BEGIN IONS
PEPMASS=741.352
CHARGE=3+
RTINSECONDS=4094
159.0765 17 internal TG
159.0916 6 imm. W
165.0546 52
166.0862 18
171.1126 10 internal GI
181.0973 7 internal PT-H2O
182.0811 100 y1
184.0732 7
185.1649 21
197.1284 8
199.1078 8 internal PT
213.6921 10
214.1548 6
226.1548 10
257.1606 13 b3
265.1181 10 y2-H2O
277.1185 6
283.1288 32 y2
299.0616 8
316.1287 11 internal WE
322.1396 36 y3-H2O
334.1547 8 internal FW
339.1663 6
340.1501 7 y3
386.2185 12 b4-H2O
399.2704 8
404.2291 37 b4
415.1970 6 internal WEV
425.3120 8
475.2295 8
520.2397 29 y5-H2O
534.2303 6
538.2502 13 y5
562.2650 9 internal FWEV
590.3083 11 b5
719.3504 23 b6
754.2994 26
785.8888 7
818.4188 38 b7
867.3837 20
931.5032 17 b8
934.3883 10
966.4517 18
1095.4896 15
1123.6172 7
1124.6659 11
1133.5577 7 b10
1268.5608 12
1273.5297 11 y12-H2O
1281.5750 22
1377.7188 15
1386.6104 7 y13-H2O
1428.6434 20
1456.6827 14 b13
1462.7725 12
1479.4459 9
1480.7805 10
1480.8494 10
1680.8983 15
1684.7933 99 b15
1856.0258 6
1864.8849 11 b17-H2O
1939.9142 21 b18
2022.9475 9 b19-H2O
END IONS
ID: GAKFWEVISDEHGIDPTGTY, 0.99
Matched intensity: 60%; Backbone bonds with an ion: 12 of 19; Precursor neutral mass: 2221.034 Da; Residues the ladder does not order: G1-K3, S9-D10, E11-G13, I14-D15, P16-T17

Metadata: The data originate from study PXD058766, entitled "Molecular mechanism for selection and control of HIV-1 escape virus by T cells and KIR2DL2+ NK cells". Organisms in this study: Homo sapiens and Human immunodeficiency virus 1. Experimental condition: strain: CD4.221-C*12:02; material: B lymphoblastoid cells; treatment: HIV-1 NL4-3 PolV472A infection; genotype: virus Pol V472A mutant; time: 3 days post infection; extract: HLA class I peptides (W6/32 immunoprecipitation); fraction: even fraction pool. The peptides were analyzed without enzymatic digestion. Spectrometer: Q Exactive HF.